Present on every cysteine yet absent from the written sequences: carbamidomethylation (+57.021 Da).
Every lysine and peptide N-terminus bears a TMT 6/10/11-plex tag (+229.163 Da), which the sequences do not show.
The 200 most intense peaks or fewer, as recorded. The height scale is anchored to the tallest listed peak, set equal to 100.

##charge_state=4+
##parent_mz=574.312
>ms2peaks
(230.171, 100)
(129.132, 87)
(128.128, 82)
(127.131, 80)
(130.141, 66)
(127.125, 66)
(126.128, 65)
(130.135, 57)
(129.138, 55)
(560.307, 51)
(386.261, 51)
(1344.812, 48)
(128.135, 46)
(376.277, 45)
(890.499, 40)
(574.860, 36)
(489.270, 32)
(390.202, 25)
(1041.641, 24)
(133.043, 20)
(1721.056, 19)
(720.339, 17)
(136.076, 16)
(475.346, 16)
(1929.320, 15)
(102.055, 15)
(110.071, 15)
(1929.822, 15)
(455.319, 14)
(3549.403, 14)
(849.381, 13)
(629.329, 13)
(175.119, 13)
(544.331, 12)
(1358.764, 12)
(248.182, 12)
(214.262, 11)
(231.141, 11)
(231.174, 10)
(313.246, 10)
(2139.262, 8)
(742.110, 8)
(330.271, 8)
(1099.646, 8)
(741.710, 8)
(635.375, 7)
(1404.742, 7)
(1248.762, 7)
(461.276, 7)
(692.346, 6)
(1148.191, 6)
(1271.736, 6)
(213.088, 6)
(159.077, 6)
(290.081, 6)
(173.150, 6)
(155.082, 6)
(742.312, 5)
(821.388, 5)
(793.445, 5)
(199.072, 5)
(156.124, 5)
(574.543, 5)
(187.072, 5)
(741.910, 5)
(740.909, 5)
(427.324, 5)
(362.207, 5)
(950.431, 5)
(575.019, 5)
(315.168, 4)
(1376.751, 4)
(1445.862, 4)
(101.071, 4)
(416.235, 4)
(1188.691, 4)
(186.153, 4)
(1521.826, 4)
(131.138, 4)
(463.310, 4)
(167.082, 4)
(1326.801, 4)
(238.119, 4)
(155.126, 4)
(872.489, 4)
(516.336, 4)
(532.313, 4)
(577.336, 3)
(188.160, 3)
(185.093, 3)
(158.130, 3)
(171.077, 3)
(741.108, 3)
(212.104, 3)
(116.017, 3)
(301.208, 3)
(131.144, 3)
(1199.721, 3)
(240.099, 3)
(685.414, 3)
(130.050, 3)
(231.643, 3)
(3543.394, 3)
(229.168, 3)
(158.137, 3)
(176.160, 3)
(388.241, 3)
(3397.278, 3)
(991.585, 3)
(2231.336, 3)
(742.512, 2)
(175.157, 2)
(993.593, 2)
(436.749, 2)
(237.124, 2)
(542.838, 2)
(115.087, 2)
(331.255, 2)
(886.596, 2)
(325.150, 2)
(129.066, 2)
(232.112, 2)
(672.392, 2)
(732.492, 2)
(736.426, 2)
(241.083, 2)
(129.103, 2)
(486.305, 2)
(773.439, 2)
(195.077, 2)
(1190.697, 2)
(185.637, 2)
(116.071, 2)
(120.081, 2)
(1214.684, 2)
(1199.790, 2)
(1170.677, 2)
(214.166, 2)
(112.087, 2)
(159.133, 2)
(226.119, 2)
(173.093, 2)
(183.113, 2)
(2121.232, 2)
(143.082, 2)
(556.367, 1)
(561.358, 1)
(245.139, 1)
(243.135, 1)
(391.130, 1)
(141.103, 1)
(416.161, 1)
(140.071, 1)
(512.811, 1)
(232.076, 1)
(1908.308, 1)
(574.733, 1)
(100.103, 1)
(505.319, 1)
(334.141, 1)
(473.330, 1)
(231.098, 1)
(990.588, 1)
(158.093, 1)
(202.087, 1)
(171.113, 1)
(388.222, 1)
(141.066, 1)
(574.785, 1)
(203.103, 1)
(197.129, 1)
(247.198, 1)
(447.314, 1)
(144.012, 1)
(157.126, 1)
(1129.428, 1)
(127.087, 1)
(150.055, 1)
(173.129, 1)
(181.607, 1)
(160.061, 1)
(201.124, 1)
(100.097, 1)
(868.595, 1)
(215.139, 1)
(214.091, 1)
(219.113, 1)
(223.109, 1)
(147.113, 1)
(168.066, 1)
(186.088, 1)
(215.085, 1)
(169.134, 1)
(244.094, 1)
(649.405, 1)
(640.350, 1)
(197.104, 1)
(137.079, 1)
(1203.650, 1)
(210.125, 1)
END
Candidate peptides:
* CVACETPKPGTCVK (firm)
Mods: only the fixed ones; Chemical formula: C89[13C]12H171N22[15N]3O28S3; Monoisotopic mass: 2293.2201 Da; Backbone bonds with an ion: 12 of 13; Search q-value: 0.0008; Protein's organism: Homo sapiens; Measured neutral mass: 2293.219 Da
Peak identities:
mz,ion
102.055,Imm-E
126.128,reporter ion
127.125,reporter ion
127.131,reporter ion
128.128,reporter ion
128.135,reporter ion
129.132,reporter ion
129.138,reporter ion
130.135,reporter ion
130.141,reporter ion
131.138,reporter ion
131.144,reporter ion
133.043,Imm-C(cam)
230.171,intact tag
231.174,intact tag M+1
362.207,a1
376.277,y1
388.222,y5-H2O++
390.202,b1
391.130,internal-CET
416.161,internal-PGTC
436.749,y6-H2O++
461.276,a2
475.346,y2
489.270,b2
532.313,a3
556.367,internal-TPK
560.307,b3
635.375,y3
685.414,internal-ETPK
692.346,a4
720.339,b4
736.426,y4
793.445,y5
821.388,a5
849.381,b5
872.489,y6-H2O
890.499,y6
950.431,b6
1326.801,y8-H2O
1344.812,y8
1376.751,a8
1404.742,b8
1445.862,y9

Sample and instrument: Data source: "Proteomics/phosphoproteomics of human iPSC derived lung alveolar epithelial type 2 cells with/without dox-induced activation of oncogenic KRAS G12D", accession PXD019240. This one is from Homo sapiens. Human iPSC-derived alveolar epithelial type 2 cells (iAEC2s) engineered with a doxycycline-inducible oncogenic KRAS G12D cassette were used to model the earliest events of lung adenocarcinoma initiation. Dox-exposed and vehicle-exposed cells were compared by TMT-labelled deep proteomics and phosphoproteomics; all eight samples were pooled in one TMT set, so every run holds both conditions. Sample details: strain: iPSC line with NKX2-1 GFP and SFTPC tdTomato reporters; material: iPSC-derived alveolar epithelial type 2 cells; genotype: doxycycline-inducible KRAS G12D in AAVS1; extract: whole proteome; tmt mix: doxycycline vs vehicle. Proteolysis was carried out with trypsin. Recorded on Q Exactive HF-X. Fragment m/z values are singly charged equivalents where a charge could be assigned, and as recorded otherwise.